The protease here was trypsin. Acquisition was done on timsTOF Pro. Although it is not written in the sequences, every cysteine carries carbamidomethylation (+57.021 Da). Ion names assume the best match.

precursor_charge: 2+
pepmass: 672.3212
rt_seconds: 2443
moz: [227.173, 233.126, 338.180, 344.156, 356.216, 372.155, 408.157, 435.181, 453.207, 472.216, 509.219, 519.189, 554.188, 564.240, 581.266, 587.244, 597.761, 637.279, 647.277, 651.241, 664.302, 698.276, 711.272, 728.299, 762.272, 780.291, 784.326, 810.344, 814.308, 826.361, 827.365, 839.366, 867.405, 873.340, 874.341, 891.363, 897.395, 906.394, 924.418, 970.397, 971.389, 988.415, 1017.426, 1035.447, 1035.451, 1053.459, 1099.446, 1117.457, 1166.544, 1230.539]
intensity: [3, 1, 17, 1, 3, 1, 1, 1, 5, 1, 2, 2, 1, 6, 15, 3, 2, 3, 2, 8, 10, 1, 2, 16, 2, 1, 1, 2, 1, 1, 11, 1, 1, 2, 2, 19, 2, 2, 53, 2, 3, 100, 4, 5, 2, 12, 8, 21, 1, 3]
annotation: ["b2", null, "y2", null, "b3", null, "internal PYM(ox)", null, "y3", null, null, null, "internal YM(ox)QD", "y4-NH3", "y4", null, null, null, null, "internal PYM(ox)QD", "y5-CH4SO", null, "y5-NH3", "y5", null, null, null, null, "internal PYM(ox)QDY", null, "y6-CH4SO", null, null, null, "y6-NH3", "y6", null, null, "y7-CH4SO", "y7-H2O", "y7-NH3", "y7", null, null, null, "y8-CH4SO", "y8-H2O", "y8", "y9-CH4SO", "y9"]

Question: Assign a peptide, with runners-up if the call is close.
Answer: LLEPYM(ox)QDYR
Estimated probability: 99%

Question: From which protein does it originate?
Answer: Apolipoprotein A-Ib (LOC109093190, A0A8C1JCT3, Cyprinus carpio), residues 212 to 221 (shared; other genes: 9).

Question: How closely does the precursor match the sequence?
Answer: That is an error of +3.8 ppm, since the calculated m/z is 672.3186.

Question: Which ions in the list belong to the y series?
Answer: y2, y3, y4, y5, y6, y7, y8 and y9.

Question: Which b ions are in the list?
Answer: b2 and b3.